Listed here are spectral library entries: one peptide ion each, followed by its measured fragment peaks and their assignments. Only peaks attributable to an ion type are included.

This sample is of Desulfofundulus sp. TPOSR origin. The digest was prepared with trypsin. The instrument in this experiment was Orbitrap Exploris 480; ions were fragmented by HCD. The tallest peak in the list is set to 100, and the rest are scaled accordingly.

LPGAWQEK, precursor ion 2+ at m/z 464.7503
mz 101.071 abund 9 "Q immonium";
mz 102.055 abund 2 "E immonium";
mz 127.088 abund 1 "internal PG-CO";
mz 129.067 abund 3 "internal GA";
mz 129.103 abund 8 "y1-H2O";
mz 130.087 abund 3 "y1-NH3";
mz 147.113 abund 5 "y1";
mz 155.082 abund 4 "internal PG";
mz 159.093 abund 2 "W immonium";
mz 183.150 abund 8 "a2";
mz 211.146 abund 3 "b2";
mz 226.120 abund 3 "internal PGA";
mz 276.156 abund 2 "y2";
mz 315.147 abund 3 "internal WQ";
mz 386.203 abund 3 "y3-H2O";
mz 399.699 abund 2 "y7-NH3++";
mz 404.214 abund 2 "y3";
mz 408.208 abund 100 "y7++";
mz 412.202 abund 2 "internal PGAW";
mz 540.256 abund 2 "internal PGAWQ";
mz 590.296 abund 7 "y4";
mz 661.336 abund 7 "y5";
mz 669.302 abund 3 "internal PGAWQE";
mz 718.355 abund 44 "y6";
mz 797.402 abund 1 "y7-H2O";
mz 815.409 abund 26 "y7"
Confidence: secure, 99%

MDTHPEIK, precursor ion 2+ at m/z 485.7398
mz 104.053 abund 100 "M immonium";
mz 110.072 abund 46 "H immonium";
mz 129.103 abund 55 "y1-H2O";
mz 130.087 abund 38 "y1-NH3";
mz 147.114 abund 61 "y1";
mz 199.110 abund 4 "internal PE-CO";
mz 211.120 abund 9 "internal TH-CO";
mz 219.081 abund 22 "a2";
mz 221.106 abund 5 "internal TH-H2O";
mz 227.104 abund 28 "internal PE";
mz 235.122 abund 6 "internal HP";
mz 239.115 abund 31 "internal TH";
mz 242.189 abund 6 "y2-H2O";
mz 247.076 abund 41 "b2";
mz 260.198 abund 75 "y2";
mz 312.182 abund 10 "y5++";
mz 336.135 abund 4 "internal DTH-H2O";
mz 340.189 abund 19 "internal PEI";
mz 346.154 abund 6 "internal HPE-H2O";
mz 348.125 abund 8 "b3";
mz 353.703 abund 4 "y6-H2O++";
mz 354.143 abund 10 "internal DTH";
mz 356.146 abund 4 "b6++";
mz 362.705 abund 39 "y6++";
mz 364.165 abund 4 "internal HPE";
mz 371.231 abund 8 "y3-H2O";
mz 389.245 abund 6 "y3";
mz 411.217 abund 6 "y7-H2O++";
mz 420.219 abund 27 "y7++";
mz 465.212 abund 15 "internal THPE";
mz 467.174 abund 12 "b4-H2O";
mz 468.285 abund 4 "y4-H2O";
mz 476.735 abund 15 "prec-H2O++";
mz 605.345 abund 20 "y5-H2O";
mz 623.355 abund 26 "y5";
mz 683.286 abund 6 "a6";
mz 711.280 abund 52 "b6";
mz 724.402 abund 48 "y6";
mz 796.368 abund 12 "a7";
mz 821.414 abund 11 "y7-H2O";
mz 824.365 abund 17 "b7";
mz 839.431 abund 90 "y7"
Confidence: secure, 99%

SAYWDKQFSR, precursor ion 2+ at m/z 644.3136
mz 131.082 abund 20 "a2";
mz 136.076 abund 100 "Y immonium";
mz 158.092 abund 2 "y1-NH3";
mz 159.077 abund 15 "b2";
mz 159.093 abund 30 "W immonium";
mz 175.122 abund 11 "y1";
mz 262.152 abund 8 "y2";
mz 322.144 abund 21 "b3";
mz 333.191 abund 5 "y5++";
mz 350.150 abund 7 "internal YW";
mz 391.206 abund 3 "y3-H2O";
mz 409.223 abund 15 "y3";
mz 465.180 abund 7 "internal YWD";
mz 475.229 abund 6 "y7-NH3++";
mz 483.745 abund 34 "y7++";
mz 508.220 abund 4 "b4";
mz 537.281 abund 25 "y4";
mz 556.766 abund 4 "y8-NH3++";
mz 565.278 abund 68 "y8++";
mz 600.798 abund 19 "y9++";
mz 665.375 abund 47 "y5";
mz 763.374 abund 6 "y6-NH3";
mz 780.404 abund 84 "y6";
mz 879.400 abund 5 "b7";
mz 949.459 abund 8 "y7-NH3";
mz 966.485 abund 80 "y7";
mz 1129.546 abund 26 "y8"
Confidence: secure, 99%

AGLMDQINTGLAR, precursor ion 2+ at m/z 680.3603
mz 101.072 abund 5 "a2";
mz 104.054 abund 14 "M immonium";
mz 143.119 abund 4 "internal GL-CO";
mz 171.114 abund 3 "internal GL";
mz 175.120 abund 9 "y1";
mz 214.156 abund 4 "a3";
mz 242.151 abund 52 "b3";
mz 244.094 abund 5 "internal DQ";
mz 246.157 abund 9 "y2";
mz 247.076 abund 5 "internal MD";
mz 357.180 abund 4 "internal DQI";
mz 359.240 abund 3 "y3";
mz 360.160 abund 3 "internal LMD";
mz 373.194 abund 3 "b4";
mz 375.134 abund 9 "internal MDQ";
mz 416.262 abund 11 "y4";
mz 460.229 abund 4 "a5";
mz 470.210 abund 4 "b5-H2O";
mz 488.221 abund 9 "b5";
mz 517.312 abund 15 "y5";
mz 551.275 abund 3 "y10-NH3++";
mz 559.789 abund 3 "y10++";
mz 598.272 abund 3 "b6-H2O";
mz 613.346 abund 4 "y6-H2O";
mz 614.330 abund 5 "y6-NH3";
mz 616.282 abund 5 "b6";
mz 631.355 abund 79 "y6";
mz 671.349 abund 5 "prec-H2O++";
mz 727.409 abund 4 "y7-NH3";
mz 729.364 abund 3 "b7";
mz 744.440 abund 52 "y7";
mz 855.478 abund 13 "y8-NH3";
mz 872.500 abund 52 "y8";
mz 969.520 abund 4 "y9-H2O";
mz 970.508 abund 11 "y9-NH3";
mz 987.527 abund 100 "y9";
mz 1101.548 abund 4 "y10-NH3";
mz 1118.568 abund 44 "y10"
Confidence: secure, 99%

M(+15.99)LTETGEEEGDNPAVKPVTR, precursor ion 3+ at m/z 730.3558
mz 175.120 abund 12 "y1";
mz 197.129 abund 11 "b2-CH4SO";
mz 233.133 abund 100 "a2";
mz 261.127 abund 60 "b2";
mz 362.174 abund 23 "b3";
mz 434.277 abund 14 "y8++";
mz 472.290 abund 95 "y4";
mz 473.216 abund 11 "b4-H2O";
mz 491.299 abund 17 "y9++";
mz 592.263 abund 10 "b5";
mz 600.391 abund 47 "y5";
mz 697.348 abund 12 "y13-H2O++";
mz 697.860 abund 12 "y13-NH3++";
mz 699.456 abund 20 "y6";
mz 706.363 abund 18 "y13++";
mz 706.866 abund 23 "y13++ isotope";
mz 724.694 abund 16 "prec-NH3+++";
mz 770.899 abund 12 "y14++";
mz 799.405 abund 57 "y15++";
mz 849.927 abund 48 "y16++";
mz 867.549 abund 39 "y8";
mz 905.438 abund 19 "y17-H2O++";
mz 914.443 abund 33 "y17++";
mz 957.437 abund 13 "b18++";
mz 964.971 abund 76 "y18++";
mz 981.594 abund 13 "y9";
mz 1021.516 abund 12 "y19++"
Confidence: secure, 99%